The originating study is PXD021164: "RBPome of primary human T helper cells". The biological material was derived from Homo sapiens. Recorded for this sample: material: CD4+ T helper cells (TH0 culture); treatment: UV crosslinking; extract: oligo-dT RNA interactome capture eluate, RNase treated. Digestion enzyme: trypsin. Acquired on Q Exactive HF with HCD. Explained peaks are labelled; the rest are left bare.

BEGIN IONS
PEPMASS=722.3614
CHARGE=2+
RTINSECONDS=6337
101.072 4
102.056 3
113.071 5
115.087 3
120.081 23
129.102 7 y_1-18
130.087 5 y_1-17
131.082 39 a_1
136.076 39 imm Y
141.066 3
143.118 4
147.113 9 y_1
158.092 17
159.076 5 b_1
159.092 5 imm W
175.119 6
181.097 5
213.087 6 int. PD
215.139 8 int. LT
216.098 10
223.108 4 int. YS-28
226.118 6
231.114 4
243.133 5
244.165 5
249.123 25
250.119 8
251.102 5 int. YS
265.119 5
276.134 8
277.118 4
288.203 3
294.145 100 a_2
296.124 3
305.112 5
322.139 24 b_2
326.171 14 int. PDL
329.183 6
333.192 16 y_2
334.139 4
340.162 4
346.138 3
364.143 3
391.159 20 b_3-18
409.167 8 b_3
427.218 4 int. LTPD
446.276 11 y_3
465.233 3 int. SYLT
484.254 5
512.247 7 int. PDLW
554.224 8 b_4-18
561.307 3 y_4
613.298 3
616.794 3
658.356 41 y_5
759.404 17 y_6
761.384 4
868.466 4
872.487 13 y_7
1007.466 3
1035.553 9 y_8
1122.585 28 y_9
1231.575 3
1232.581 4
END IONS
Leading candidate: [Carbamidomethyl]-TYSYLTPDLWK - 80%